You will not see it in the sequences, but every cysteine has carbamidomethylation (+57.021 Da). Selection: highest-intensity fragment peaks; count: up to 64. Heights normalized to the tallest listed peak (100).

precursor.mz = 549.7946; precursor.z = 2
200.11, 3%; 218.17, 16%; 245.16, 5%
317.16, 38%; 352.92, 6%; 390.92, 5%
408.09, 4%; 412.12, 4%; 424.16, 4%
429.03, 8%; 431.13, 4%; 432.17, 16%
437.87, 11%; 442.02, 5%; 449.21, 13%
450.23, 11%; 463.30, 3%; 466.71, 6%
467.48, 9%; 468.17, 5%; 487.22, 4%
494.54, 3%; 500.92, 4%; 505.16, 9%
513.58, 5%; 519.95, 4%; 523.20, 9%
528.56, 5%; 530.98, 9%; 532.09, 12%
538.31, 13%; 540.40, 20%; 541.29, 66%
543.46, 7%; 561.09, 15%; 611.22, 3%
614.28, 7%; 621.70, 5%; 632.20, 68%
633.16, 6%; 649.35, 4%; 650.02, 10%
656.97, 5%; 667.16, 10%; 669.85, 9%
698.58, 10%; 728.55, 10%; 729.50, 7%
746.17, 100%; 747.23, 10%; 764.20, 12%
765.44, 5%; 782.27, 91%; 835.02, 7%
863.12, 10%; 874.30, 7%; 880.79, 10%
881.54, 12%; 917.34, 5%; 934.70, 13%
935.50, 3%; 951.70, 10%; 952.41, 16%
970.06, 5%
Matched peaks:
218.17: y2
317.16: y3
432.17: y4
561.09: y5
632.20: y6
746.17: y7
874.30: y8
437.87: y8^2
538.31: b5
667.16: b6
782.27: b7
881.54: b8
952.41: b9
200.11: y2-H2O
614.28: y6-H2O
449.21: b4-H2O
649.35: b6-H2O
764.20: b7-H2O
633.16: y6 13C
747.23: y7 13C
Match: [Gln->pyro-Glu]-QLKNAEDVAK
Confidence in the match: near certain
Competing matches: none
Mods: cyclisation to pyroglutamate on the N-terminus; Molecular formula: C47H79N13O17; Theoretical neutral mass: 1097.5717 Da; Error: +2.7 ppm; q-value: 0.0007; Source protein: Small ribosomal subunit protein uS5 (rpsE, A0A2T5IP79); Neutral mass: 1097.575 Da; Residues whose order the peaks leave open: Q1-L2

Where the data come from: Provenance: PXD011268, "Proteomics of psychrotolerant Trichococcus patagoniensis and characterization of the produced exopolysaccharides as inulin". The sample was taken from Trichococcus patagoniensis. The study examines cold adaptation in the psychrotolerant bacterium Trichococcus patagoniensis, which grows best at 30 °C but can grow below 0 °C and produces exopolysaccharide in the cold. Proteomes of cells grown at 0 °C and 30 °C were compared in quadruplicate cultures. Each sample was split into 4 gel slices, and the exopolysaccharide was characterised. Sample details: strain: DSM 18806T; material: cells; treatment: growth at 30 °C; extract: French press lysate, in-gel tryptic digest; fraction: gel slice d. Enzymatic digestion was performed using trypsin. Fragmentation: CID; instrument: LTQ Orbitrap. MS2 resolution: low (0.5 m/z tolerance).